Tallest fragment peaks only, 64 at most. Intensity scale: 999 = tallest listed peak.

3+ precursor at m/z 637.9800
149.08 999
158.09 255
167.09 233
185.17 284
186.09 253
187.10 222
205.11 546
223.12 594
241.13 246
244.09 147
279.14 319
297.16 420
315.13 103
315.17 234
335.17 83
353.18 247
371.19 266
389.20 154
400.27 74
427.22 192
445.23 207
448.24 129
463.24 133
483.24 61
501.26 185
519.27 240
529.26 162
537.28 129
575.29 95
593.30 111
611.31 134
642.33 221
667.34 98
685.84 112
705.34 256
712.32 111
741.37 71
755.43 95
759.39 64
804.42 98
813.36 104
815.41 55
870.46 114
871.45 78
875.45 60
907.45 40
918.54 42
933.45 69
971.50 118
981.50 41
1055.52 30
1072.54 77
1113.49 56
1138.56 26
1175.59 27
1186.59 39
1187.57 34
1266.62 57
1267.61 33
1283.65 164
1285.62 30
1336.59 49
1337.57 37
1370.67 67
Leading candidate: NAENISPNTTDLIMNHK, probability 99%
PTMs: none | Elemental formula: C79H130N24O29S | Calculated monoisotopic mass: 1910.9156 Da | Precursor error: +1.3 ppm | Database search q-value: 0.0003 | From protein: carbamoyl-phosphate synthase (ammonia) (PF3D7_1308200, Q8IEN3) | Taxon: Plasmodium falciparum | Measured neutral mass: 1910.918 Da
Interpreted peaks: 529.26 is y4, 642.33 is y5, 755.43 is y6, 870.46 is y7, 971.50 is y8, 1072.54 is y9, 1186.59 is y10, 1283.65 is y11, 1370.67 is y12, 685.84 is y12++, 186.09 is b2, 315.13 is b3, 427.22 is y7-NH3++, 1055.52 is y9-NH3, 1266.62 is y11-NH3, 158.09 is a2, 297.16 is internal-NIS-H2O, 315.17 is internal-NIS

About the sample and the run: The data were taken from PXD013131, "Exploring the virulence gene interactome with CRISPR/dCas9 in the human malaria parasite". The sample was taken from Plasmodium falciparum 3D7. Experimental condition: strain: 3D7. Cleaved with trypsin. MS/MS on Q Exactive HF-X, fragmentation by HCD.